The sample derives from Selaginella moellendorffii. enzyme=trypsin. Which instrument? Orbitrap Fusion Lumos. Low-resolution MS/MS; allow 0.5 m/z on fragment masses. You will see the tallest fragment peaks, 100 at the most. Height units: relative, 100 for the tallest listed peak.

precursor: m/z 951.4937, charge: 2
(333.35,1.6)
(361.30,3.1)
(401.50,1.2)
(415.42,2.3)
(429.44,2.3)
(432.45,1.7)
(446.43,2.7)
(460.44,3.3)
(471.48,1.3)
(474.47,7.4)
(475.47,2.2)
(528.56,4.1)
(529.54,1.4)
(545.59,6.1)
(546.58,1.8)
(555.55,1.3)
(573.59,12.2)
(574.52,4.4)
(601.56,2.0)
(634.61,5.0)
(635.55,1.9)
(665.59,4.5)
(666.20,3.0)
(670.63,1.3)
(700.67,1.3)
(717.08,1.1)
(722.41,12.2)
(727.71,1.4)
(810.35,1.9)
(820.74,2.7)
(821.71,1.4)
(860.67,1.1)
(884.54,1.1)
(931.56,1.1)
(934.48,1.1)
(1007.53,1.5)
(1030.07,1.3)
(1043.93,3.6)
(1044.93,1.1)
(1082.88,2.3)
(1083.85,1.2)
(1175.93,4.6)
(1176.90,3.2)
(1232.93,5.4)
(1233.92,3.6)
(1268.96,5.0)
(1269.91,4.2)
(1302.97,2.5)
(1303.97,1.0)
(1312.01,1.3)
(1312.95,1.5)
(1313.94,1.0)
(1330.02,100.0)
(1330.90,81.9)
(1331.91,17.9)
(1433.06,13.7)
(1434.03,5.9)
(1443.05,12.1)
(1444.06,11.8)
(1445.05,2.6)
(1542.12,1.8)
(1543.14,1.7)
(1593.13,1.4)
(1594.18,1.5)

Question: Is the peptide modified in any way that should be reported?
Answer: No reportable modification.

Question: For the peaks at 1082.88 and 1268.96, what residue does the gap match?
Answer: Between the peaks lies a gap of 186.08, matching tryptophan (W), for which the residue mass is 186.08.

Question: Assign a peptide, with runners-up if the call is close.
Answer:
1) VGGFVLPGPEEWPNLYK	very strong, 99%

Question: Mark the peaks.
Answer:
| m/z | ion |
|---|---|
| 634.61 | y5 |
| 820.74 | y6 |
| 1175.93 | y9 |
| 1232.93 | y10 |
| 1330.02 | y11 |
| 665.59 | y11²⁺ |
| 1443.05 | y12 |
| 361.30 | b4 |
| 460.44 | b5 |
| 573.59 | b6 |
| 1082.88 | b11 |
| 1268.96 | b12 |
| 545.59 | a6 |
| 574.52 | b6 13C |
| 635.55 | y5 13C |
| 821.71 | y6 13C |
| 1083.85 | b11 13C |
| 1176.90 | y9 13C |
| 1233.92 | y10 13C |
| 1269.91 | b12 13C |
| 1330.90 | y11 13C |
| 1444.06 | y12 13C |